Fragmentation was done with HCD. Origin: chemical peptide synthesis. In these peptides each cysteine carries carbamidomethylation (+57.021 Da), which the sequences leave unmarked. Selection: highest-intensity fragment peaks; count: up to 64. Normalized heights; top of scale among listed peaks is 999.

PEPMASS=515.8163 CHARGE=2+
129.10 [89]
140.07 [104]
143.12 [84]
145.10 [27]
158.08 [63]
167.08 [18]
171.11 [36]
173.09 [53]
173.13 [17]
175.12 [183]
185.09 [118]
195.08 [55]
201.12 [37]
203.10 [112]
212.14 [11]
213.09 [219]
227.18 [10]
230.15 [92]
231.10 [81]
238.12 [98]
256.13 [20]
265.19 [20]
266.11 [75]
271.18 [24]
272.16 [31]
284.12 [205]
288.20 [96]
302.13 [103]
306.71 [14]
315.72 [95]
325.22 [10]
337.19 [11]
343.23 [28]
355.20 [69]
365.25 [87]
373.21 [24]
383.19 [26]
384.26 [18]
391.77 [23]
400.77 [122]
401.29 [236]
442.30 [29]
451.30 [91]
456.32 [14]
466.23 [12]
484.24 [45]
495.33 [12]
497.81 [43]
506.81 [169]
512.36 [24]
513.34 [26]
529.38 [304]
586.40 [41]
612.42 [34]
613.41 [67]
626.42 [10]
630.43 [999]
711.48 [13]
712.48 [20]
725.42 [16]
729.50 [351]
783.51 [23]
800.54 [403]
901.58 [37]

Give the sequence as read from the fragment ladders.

The precursor's neutral mass is 1029.618 Da, given m/z 515.8163 and charge 2+.

y ladder (C-terminus first), start = water + proton (19.018):
y1 175.12: +156.10 = R
y2 288.20: +113.08 = L/I
y3 401.29: +113.09 = L/I
y4 529.38: +128.09 = K
y5 630.43: +101.05 = T
y6 729.50: +99.07 = V
y7 800.54: +71.04 = A
y8 901.58: +101.04 = T
The whole peptide (MH+) lies 129.05 above the last y ion, matching E

b ladder from the N-terminus, baseline proton = 1.007:
b2 231.10: +230.09 = a gap that may be E + T, or M + V (this step gives no order)
b3 302.13: +71.03 = A

With a calculated mass of 1029.618 Da, ETAVTKILR is the matched peptide. Caveat: nothing in these steps tells L from I.

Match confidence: confident, 99%
Peak labels:
143.12 int. AV-28
145.10 int. TA-28
171.11 int. AV
173.09 int. TA
173.13 int. VT-28
175.12 y1
201.12 int. VT
203.10 a2
212.14 int. TK-18
213.09 b2-18
227.18 int. IL
230.15 int. TK
231.10 b2
265.19 y4^2
271.18 y2-17
272.16 int. TAV
284.12 b3-18
288.20 y2
302.13 b3
306.71 y5-18^2
315.72 y5^2
325.22 int. TKI-18
343.23 int. TKI
365.25 y6^2
373.21 int. TAVT
383.19 b4-18
384.26 y3-17
391.77 y7-18^2
400.77 y7^2
401.29 y3
451.30 y8^2
456.32 int. TKIL
484.24 b5-18
506.81 parent-18^2
512.36 y4-17
529.38 y4
612.42 y5-18
613.41 y5-17
630.43 y5
711.48 y6-18
712.48 y6-17
725.42 b7-18
729.50 y6
783.51 y7-17
800.54 y7
901.58 y8